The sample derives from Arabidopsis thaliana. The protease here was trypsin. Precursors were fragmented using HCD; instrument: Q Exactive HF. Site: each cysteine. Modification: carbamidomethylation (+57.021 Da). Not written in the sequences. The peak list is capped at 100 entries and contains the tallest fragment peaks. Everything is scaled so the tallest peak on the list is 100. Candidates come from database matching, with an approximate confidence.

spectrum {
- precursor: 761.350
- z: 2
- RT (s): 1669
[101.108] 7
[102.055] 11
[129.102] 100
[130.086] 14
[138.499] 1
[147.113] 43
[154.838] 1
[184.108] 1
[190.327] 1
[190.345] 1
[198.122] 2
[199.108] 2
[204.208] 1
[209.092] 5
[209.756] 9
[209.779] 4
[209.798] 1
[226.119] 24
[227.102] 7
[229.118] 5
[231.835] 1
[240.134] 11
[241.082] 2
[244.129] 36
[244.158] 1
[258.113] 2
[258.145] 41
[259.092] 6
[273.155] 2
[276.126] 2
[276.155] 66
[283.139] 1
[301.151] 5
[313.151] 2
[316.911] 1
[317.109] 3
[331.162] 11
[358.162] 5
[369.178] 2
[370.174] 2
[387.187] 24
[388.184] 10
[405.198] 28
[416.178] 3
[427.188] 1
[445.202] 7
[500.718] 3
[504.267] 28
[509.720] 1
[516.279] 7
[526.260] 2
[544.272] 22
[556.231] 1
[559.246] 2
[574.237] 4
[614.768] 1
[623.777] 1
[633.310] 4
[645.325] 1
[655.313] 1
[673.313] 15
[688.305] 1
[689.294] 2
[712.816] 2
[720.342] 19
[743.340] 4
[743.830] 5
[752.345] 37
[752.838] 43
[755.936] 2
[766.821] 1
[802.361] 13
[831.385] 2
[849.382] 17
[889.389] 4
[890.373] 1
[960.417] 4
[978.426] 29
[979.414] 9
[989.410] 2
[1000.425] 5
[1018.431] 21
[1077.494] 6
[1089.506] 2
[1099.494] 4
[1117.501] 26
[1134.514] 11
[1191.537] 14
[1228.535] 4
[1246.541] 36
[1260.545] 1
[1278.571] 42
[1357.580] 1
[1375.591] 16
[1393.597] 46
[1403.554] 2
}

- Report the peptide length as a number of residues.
  It contains 14 residues.

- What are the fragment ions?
  129.102 (y1-H2O) | 276.155 (y2) | 1393.597 (y13) | 147.113 (y1) | 752.838 (precursor-NH3++) | 1278.571 (y12) | 258.145 (y2-H2O) | 752.345 (precursor-H2O++) | 1246.541 (b12) | 244.129 (b2) | 978.426 (y8) | 405.198 (y3) | 504.267 (y4) | 1117.501 (b11) | 387.187 (y3-H2O) | 226.119 (b2-H2O) | 544.272 (b6) | 1018.431 (b10) | 720.342 (y6) | 849.382 (y7) | 1375.591 (b13) | 673.313 (b7) | 130.086 (y1-NH3) | 1191.537 (y11) | 802.361 (b8) | 102.055 (immonium E) | 331.162 (b3) | 1134.514 (y10) | 388.184 (b4) | 445.202 (b5) | 516.279 (a6) | 227.102 (b2-NH3) | 101.108 (a1) | 1077.494 (y9) | 259.092 (int. EE) | 229.118 (int. VE) | 301.151 (int. SGGV) | 1000.425 (b10-H2O) | 358.162 (int. VEE) | 633.310 (y5) | 889.389 (b9) | 960.417 (y8-H2O) | 1099.494 (b11-H2O) | 1228.535 (b12-H2O) | 317.109 (int. DSGG) | 500.718 (b10-H2O++) | 313.151 (b3-H2O) | 1089.506 (a11) | 370.174 (b4-H2O) | 526.260 (b6-H2O) | 241.082 (int. EE-H2O) | 1357.580 (b13-H2O) | 645.325 (a7) | 614.768 (b12-H2O++) | 509.720 (b10++) | 623.777 (b12++)

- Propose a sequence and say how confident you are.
  KDSGGVEESEVEEK
Match probability: 99%
Runners-up: none